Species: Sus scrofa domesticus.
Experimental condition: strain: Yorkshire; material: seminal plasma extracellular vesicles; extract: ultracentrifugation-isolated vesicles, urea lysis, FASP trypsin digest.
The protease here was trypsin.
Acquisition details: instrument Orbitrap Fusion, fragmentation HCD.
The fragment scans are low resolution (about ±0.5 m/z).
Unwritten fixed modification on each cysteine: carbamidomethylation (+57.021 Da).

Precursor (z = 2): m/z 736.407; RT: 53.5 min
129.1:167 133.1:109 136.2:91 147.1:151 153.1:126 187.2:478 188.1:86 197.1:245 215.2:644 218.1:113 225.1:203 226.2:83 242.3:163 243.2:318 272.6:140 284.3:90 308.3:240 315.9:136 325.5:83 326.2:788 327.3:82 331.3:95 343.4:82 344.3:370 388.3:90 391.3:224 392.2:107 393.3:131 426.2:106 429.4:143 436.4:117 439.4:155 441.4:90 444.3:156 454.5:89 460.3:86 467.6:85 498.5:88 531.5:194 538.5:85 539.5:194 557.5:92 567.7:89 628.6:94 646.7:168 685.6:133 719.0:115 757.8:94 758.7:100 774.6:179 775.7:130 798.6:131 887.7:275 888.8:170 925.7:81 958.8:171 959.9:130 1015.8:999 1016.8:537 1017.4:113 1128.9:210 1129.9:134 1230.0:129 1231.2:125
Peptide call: ELTIGALQDAEIAK
Certainty: high, 99%
Modifications: none
Calculated monoisotopic mass: 1470.7930 Da
Bonds covered: 12 of 13
Ion assignments: {"y1": 147.1, "a2": 215.2, "y2": 218.1, "b2": 243.2, "b3-H2O": 326.2, "y3": 331.3, "b3": 344.3, "a4": 429.4, "b4-H2O": 439.4, "y4": 460.3, "y5": 531.5, "a6": 557.5, "y6": 646.7, "y7": 774.6, "y8": 887.7, "y8 13C": 888.8, "y9": 958.8, "y9 13C": 959.9, "y10": 1015.8, "y10 13C": 1016.8, "y11": 1128.9, "y11 13C": 1129.9, "y12": 1230.0, "y12 13C": 1231.2}